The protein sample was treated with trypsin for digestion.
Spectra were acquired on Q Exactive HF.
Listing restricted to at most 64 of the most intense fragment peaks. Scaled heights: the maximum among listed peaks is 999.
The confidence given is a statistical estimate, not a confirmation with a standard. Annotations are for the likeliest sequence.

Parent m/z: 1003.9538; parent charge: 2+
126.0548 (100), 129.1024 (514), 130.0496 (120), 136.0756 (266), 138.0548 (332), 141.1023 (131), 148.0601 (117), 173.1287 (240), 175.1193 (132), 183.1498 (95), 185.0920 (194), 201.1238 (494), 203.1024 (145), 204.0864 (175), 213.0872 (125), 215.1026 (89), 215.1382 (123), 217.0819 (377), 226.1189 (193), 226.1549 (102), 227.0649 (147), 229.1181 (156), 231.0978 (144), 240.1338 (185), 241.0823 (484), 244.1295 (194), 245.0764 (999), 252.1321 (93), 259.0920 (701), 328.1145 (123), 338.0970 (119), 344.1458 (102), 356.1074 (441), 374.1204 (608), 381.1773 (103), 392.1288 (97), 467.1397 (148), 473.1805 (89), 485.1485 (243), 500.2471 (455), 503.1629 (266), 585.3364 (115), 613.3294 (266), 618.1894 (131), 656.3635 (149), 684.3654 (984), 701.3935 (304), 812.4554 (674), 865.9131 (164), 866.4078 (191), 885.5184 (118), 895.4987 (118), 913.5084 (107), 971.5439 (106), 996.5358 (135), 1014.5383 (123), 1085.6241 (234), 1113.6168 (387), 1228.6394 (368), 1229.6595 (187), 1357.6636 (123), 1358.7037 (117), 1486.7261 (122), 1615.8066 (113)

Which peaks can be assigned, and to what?
y1 +E at 148.0601; y3 +DE at 392.1288; b2 +DL at 229.1181; b3 +D at 344.1458; b4 +R at 500.2471; b5 +I at 613.3294; b6 +A at 684.3654; b7 +K at 812.4554; b8 +T at 913.5084; b9 +T at 1014.5383; b10 +V at 1113.6168; b11 +D at 1228.6394; b13 +EE at 1486.7261; b14 +E at 1615.8066; b15++ +D at 865.9131; y1-H2O at 130.0496; y2-H2O at 259.0920; y3-H2O at 374.1204; y4-H2O at 503.1629; b8-H2O at 895.4987; b9-H2O at 996.5358; a2 at 201.1238; a5 at 585.3364; a8 at 885.5184; a10 at 1085.6241; int(TT-H2O) at 185.0920; int(TT) at 203.1024; int(VD) at 215.1026; int(DE-CO) at 217.0819; int(DE-H2O) at 227.0649; int(DE) at 245.0764; b15++ iso1 at 866.4078

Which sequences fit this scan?
DLDRIAKTTVDEEEDEE (confidence 99%)

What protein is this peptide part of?
40S ribosomal protein S19 (An18g04180, A0A254TS06, Aspergillus niger), residues 131 to 147; the same sequence is also encoded elsewhere (other genes: 2).

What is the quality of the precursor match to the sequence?
The computed m/z is 1003.9555; the error is therefore -1.7 ppm.

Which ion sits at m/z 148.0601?
The peak at m/z 148.0601 is assigned to y1, which represents the last residue (E), charge 1+.

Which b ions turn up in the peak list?
b2, b3, b4, b5, b6, b7, b8, b9, b10, b11, b13, b14 and b15.